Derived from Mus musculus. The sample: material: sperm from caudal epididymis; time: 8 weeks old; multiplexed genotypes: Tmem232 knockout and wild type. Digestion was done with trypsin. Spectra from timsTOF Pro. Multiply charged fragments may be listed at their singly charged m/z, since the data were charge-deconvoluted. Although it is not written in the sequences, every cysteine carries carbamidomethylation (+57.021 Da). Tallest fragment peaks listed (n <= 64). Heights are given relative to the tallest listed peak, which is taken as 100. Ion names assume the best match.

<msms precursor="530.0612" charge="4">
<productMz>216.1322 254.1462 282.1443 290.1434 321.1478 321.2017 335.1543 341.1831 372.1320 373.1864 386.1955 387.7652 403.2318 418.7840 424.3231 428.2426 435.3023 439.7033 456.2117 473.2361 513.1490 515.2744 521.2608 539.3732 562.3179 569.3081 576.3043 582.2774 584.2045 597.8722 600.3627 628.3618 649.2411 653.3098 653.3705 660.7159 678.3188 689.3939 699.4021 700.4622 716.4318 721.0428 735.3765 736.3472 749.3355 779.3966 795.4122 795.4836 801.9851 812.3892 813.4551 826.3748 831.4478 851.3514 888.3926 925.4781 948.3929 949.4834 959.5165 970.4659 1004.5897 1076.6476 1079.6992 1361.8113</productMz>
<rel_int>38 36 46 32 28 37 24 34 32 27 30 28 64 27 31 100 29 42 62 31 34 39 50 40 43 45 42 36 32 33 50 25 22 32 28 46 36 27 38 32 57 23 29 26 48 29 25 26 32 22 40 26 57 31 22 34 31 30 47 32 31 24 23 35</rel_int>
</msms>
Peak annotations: 456.2117 = y4 | 569.3081 = y5 | 925.4781 = y8 | 801.9851 = y14(2+) | 216.1322 = b2 | 515.2744 = b5 | 628.3618 = b6 | 1079.6992 = b10
Best candidate: SKPTTLKPIILNEIIDGHK - 90%
Chemical formula: C96H165N25O28 | Theoretical neutral mass: 2116.2256 Da | Error: -4.7 ppm | Intensity explained: 13% | Bond coverage: 7 of 18 | Species: Mus musculus | Neutral mass: 2116.216 Da